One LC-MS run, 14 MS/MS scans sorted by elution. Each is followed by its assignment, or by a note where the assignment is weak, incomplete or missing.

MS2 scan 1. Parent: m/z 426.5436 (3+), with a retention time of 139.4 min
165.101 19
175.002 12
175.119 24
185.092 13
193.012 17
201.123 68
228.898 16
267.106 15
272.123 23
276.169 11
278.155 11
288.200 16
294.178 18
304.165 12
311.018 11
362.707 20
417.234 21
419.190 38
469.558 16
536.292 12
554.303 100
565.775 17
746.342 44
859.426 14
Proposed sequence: (+27.99)-FKDLGEEHFK, probability 0.65; FK(+27.99)DLGEEHFK, probability 0.20
Measured neutral mass: 1276.609 Da
Peak annotations (top candidate):
  276.169 a(2)
  294.178 y(2)
  304.165 b(2)
  419.190 b(3)
  746.342 y(6)
  859.426 y(7)

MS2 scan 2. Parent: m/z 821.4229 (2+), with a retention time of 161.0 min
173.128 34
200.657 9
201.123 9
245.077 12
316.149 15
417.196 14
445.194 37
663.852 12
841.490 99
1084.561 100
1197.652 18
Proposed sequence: SLDEIS(+27.99)QPAQELKR, probability 0.40
Measured neutral mass: 1640.831 Da
Peak annotations:
  173.128 a(2)
  201.123 b(2)
  245.077 DE internal
  316.149 b(3)
  417.196 a(4)
  445.194 b(4)
  663.852 y(11)^2
  841.490 y(7)
  1084.561 y(9)
  1197.652 y(10)

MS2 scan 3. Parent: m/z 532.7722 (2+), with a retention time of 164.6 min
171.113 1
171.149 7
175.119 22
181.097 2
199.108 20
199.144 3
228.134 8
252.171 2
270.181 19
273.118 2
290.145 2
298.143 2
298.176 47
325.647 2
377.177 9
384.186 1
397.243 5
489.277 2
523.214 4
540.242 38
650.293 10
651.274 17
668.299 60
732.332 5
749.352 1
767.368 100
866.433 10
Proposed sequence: (+27.99)-VAVVQYSDR, probability 0.90
Mods: formylation on the N-terminus; Error: +0.0 ppm; Share of listed intensity explained: 97%; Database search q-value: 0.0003; Measured neutral mass: 1063.530 Da; Order not shown by the fragments: V1-A2
Peak annotations:
  171.113 a(2)
  171.149 VV-CO internal
  175.119 y(1)
  181.097 b(2)-H2O
  199.108 b(2)
  199.144 VV internal
  228.134 VQ internal
  270.181 a(3)
  273.118 y(2)-NH3
  290.145 y(2)
  298.176 b(3)
  325.647 y(5)-H2O^2
  377.177 y(3)
  384.186 y(6)^2
  397.243 b(4)
  523.214 y(4)-NH3
  540.242 y(4)
  650.293 y(5)-H2O
  651.274 y(5)-NH3
  668.299 y(5)
  749.352 y(6)-H2O
  767.368 y(6)
  866.433 y(7)

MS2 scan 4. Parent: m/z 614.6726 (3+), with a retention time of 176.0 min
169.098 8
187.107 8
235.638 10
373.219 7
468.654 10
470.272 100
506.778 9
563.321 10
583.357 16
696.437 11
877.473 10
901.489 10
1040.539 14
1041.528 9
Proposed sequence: unidentified
Measured neutral mass: 1840.996 Da

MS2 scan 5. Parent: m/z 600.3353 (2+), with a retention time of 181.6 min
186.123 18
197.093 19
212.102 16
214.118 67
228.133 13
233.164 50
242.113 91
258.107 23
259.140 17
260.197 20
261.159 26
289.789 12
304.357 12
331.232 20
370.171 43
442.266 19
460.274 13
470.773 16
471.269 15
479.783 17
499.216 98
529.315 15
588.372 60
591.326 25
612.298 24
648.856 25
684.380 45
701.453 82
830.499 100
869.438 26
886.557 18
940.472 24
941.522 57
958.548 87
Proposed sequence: (+27.99)-NVQELKEAIK, probability 0.90
Mods: formylation on the N-terminus; Error: +0.2 ppm; Share of listed intensity explained: 79%; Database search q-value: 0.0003; Measured neutral mass: 1198.656 Da; Order not shown by the fragments: I9-K10
Peak annotations:
  214.118 a(2)
  228.133 VQ internal
  242.113 b(2)
  258.107 QE internal
  260.197 y(2)
  331.232 y(3)
  370.171 b(3)
  442.266 y(4)-H2O
  460.274 y(4)
  470.773 y(8)-H2O^2
  471.269 y(8)-NH3^2
  479.783 y(8)^2
  499.216 b(4)
  529.315 y(9)^2
  588.372 y(5)
  591.326 precursor-H2O^2
  612.298 b(5)
  701.453 y(6)
  830.499 y(7)
  869.438 b(7)
  940.472 b(8)
  941.522 y(8)-NH3
  958.548 y(8)

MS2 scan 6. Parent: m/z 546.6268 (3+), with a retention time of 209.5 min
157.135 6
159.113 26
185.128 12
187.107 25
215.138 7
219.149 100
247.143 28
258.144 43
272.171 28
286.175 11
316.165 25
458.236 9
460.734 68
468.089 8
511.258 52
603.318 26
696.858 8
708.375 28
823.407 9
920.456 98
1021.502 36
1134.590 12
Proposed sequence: VFSVAITPDHLE(+57.02)PR, probability 0.65; VFSVAITPDH(+57.02)LEPR, probability 0.05
Measured neutral mass: 1636.859 Da
Peak annotations (top candidate):
  157.135 AI-CO internal
  159.113 SV-CO internal
  185.128 AI internal
  187.107 SV internal
  215.138 IT internal
  219.149 a(2)
  247.143 b(2)
  258.144 SVA internal
  272.171 y(2)
  286.175 AIT internal
  316.165 b(3)-H2O
  458.236 y(3)
  460.734 y(7)^2
  511.258 y(8)^2
  603.318 y(10)^2
  708.375 y(5)
  823.407 y(6)
  920.456 y(7)
  1021.502 y(8)
  1134.590 y(9)

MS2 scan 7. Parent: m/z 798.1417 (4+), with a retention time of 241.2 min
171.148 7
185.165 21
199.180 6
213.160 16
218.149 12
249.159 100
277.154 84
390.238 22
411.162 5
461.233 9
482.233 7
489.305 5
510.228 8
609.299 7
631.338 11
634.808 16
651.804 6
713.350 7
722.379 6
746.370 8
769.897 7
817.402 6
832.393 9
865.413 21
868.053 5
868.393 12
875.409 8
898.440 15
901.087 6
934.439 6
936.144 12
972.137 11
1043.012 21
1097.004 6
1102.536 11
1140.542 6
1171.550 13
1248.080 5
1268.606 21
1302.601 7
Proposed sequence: YLIVVTDGHPLEGYKEP(+15.99)C(+57.02)GGLEDAVNEAK, probability 0.15; YLIVVTDGHP(+15.99)LEGYKEPC(+57.02)GGLEDAVNEAK, probability 0.15; YLIVVTDGH(+15.99)PLEGYKEPC(+57.02)GGLEDAVNEAK, probability 0.05
Measured neutral mass: 3188.538 Da
Peak annotations (top candidate):
  185.165 IV-CO internal
  213.160 IV internal
  218.149 y(2)
  249.159 a(2)
  277.154 b(2)
  390.238 b(3)
  411.162 TDGH internal
  461.233 y(4)
  489.305 b(4)
  631.338 y(6)
  746.370 y(7)
  868.053 y(24)^3
  868.393 y(24)^3+i
  875.409 y(8)
  901.087 y(25)^3
  1102.536 y(11)

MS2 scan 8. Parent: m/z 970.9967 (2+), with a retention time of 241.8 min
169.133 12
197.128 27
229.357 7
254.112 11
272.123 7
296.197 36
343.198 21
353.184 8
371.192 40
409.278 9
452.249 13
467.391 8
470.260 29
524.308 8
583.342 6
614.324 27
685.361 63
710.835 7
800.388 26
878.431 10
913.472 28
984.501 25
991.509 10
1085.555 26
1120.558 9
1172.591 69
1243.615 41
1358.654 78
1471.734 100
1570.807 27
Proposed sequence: SSPVVIDASTAIDAPS(+27.99)NLR, probability 0.85
Mods: formylation on S16; Error: -3.2 ppm; Share of listed intensity explained: 94%; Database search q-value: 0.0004; Measured neutral mass: 1939.979 Da; Order not shown by the fragments: S1-P3, P15-R19
Peak annotations:
  169.133 PV-CO internal
  197.128 PV internal
  254.112 b(3)-H2O
  272.123 b(3)
  296.197 PVV internal
  343.198 a(4)
  353.184 b(4)-H2O
  371.192 b(4)
  409.278 PVVI internal
  452.249 b(5)-H2O
  470.260 b(5)
  524.308 PVVID internal
  583.342 b(6)
  614.324 y(5)
  685.361 y(6)
  800.388 y(7)
  913.472 y(8)
  984.501 y(9)
  1085.555 y(10)
  1172.591 y(11)
  1243.615 y(12)
  1358.654 y(13)
  1471.734 y(14)
  1570.807 y(15)

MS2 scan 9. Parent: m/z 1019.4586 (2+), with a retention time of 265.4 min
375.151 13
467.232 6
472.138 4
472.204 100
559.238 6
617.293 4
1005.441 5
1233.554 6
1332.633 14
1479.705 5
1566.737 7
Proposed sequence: YGGLHFSDQVEVFSPPGSD, probability 0.90
Mods: none; Error: -4.4 ppm; Share of listed intensity explained: 94%; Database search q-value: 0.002; Measured neutral mass: 2036.903 Da; Order not shown by the fragments: Y1-Q9, V10-E11, P16-D19
Peak annotations:
  375.151 y(4)
  472.204 y(5)
  559.238 y(6)
  617.293 b(11)^2
  1005.441 b(9)
  1233.554 b(11)
  1332.633 b(12)
  1479.705 b(13)
  1566.737 b(14)

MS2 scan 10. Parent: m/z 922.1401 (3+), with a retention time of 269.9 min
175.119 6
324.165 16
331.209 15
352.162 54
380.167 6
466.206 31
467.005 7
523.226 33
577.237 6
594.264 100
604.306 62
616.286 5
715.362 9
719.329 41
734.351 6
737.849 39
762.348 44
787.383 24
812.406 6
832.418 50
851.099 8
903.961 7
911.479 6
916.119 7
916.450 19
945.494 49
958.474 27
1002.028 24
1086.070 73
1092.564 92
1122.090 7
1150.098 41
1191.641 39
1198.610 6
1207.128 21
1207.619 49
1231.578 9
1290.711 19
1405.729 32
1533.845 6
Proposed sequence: (+27.99)-SVHNGAPAPVSGEKDVVFLLDGSEGVR, probability 0.80; S(+27.99)VHNGAPAPVSGEKDVVFLLDGSEGVR, probability 0.10
Measured neutral mass: 2763.398 Da
Peak annotations (top candidate):
  175.119 y(1)
  324.165 a(3)
  331.209 y(3)
  352.162 b(3)
  380.167 HNGA internal
  466.206 b(4)
  523.226 b(5)
  577.237 b(6)-NH3
  594.264 b(6)
  604.306 y(6)
  616.286 b(13)^2
  719.329 y(7)
  737.849 b(15)^2
  762.348 b(8)
  787.383 b(16)^2
  832.418 y(8)
  903.961 y(17)^2
  916.119 precursor-H2O^3
  916.450 precursor-NH3^3
  945.494 y(9)
  958.474 b(10)
  1002.028 y(19)^2
  1086.070 y(21)^2
  1092.564 y(10)
  1150.098 y(23)^2
  1191.641 y(11)
  1198.610 y(24)-NH3^2
  1207.128 y(24)^2
  1231.578 b(13)
  1290.711 y(12)
  1405.729 y(13)
  1533.845 y(14)

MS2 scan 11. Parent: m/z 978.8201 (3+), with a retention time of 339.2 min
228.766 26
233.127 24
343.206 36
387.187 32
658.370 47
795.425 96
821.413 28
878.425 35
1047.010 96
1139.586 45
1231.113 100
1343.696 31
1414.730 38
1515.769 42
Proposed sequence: TGLDSPTGIDFSDITANSFTVHW(+15.99)IAPR, probability 0.35
Measured neutral mass: 2933.438 Da
Peak annotations:
  343.206 y(3)
  387.187 b(4)
  658.370 y(5)
  795.425 y(6)
  1047.010 y(18)^2
  1231.113 y(22)^2
  1343.696 y(11)
  1414.730 y(12)
  1515.769 y(13)

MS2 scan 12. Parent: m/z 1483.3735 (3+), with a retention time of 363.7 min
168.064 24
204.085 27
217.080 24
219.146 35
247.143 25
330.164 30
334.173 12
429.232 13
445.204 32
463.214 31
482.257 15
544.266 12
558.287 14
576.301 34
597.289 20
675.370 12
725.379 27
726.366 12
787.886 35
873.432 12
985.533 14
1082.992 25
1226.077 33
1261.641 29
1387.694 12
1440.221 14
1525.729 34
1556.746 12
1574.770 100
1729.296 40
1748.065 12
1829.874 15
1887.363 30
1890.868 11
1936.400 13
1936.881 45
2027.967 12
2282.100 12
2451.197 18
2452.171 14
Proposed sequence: FVSEIVDTVYEDGDSIQVGLVQYNSDPTDEFFLKDFSTK as its M+1 isotope, probability 0.90
Mods: none; Share of listed intensity explained: 74%; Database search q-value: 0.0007; Measured neutral mass: 4447.099 Da (M+1 peak); Order not shown by the fragments: F1-V2, D7-V9, Y10-D12, G13-V18, G19-Y23, N24-D26, P27-D29, E30-F31, F32-L33, F36-K39
Peak annotations:
  217.080 SE internal
  219.146 a(2)
  247.143 b(2)
  330.164 SEI internal
  334.173 b(3)
  429.232 VSEI internal
  445.204 b(4)-H2O
  463.214 b(4)
  482.257 y(4)
  558.287 b(5)-H2O
  576.301 b(5)
  597.289 y(5)
  675.370 b(6)
  725.379 y(6)
  787.886 y(13)^2
  873.432 b(8)-H2O
  985.533 y(8)
  1082.992 y(18)-NH3^2
  1226.077 y(21)^2
  1261.641 y(10)
  1387.694 y(24)-NH3^2
  1525.729 y(27)^2
  1556.746 y(13)-H2O
  1574.770 y(13)
  1729.296 y(30)^2
  1890.868 y(16)
  1936.400 y(34)^2

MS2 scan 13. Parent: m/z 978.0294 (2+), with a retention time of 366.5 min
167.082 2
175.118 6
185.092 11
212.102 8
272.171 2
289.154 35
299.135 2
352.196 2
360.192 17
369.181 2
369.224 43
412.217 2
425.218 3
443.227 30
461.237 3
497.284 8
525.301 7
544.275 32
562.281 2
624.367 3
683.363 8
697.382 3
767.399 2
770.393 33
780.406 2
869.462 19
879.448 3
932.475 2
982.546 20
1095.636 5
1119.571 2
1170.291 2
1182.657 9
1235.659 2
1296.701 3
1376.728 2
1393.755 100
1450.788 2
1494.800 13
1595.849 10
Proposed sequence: (+27.99)-FLATTPNSLLVSWQPPR, probability 0.80
Measured neutral mass: 1954.044 Da
Peak annotations:
  175.118 y(1)
  212.102 PN internal
  272.171 y(2)
  289.154 b(2)
  299.135 PNS internal
  352.196 y(3)-NH3
  360.192 b(3)
  369.224 y(3)
  412.217 PNSL internal
  443.227 b(4)-H2O
  461.237 b(4)
  497.284 y(4)
  525.301 PNSLL internal
  544.275 b(5)-H2O
  562.281 b(5)
  624.367 PNSLLV internal
  683.363 y(5)
  697.382 y(12)^2
  770.393 y(6)
  869.462 y(7)
  982.546 y(8)
  1095.636 y(9)
  1182.657 y(10)
  1296.701 y(11)
  1376.728 y(12)-NH3
  1393.755 y(12)
  1494.800 y(13)
  1595.849 y(14)

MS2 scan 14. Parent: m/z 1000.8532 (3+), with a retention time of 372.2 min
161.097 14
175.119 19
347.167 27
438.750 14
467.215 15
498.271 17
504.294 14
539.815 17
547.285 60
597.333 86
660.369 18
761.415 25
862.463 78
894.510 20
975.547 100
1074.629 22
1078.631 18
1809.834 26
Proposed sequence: (+27.99)-KQNVVPTVLALGSDVDM(+15.99)DVLTTLSLGDR, probability 0.85
Mods: formylation on the N-terminus and oxidation on M17; Error: -3.6 ppm; Share of listed intensity explained: 95%; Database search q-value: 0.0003; Measured neutral mass: 2999.538 Da; Order not shown by the fragments: K1-V4, P6-V8, G12-D18, S24-L25, G26-D27
Peak annotations:
  175.119 y(1)
  347.167 y(3)
  438.750 b(8)-H2O^2
  498.271 b(4)
  504.294 b(9)^2
  539.815 b(10)^2
  547.285 y(5)
  597.333 b(5)
  660.369 y(6)
  761.415 y(7)
  862.463 y(8)
  894.510 b(8)
  975.547 y(9)
  1074.629 y(10)
  1078.631 b(10)
  1809.834 y(17)

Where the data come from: Origin (species): Homo sapiens. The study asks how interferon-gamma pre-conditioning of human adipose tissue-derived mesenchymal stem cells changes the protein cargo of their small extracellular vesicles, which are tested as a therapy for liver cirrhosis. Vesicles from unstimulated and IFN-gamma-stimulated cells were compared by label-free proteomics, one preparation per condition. Recorded for this sample: strain: adipose tissue-derived mesenchymal stem cells (passage 4); material: small extracellular vesicles from culture supernatant; treatment: none (control); medium: serum-free advanced DMEM with GlutaMAX; time: 48 h conditioning; extract: ultracentrifugation-enriched small extracellular vesicles, tryptic digest. The proteins were cleaved with trypsin. MS instrument: Q Exactive HF.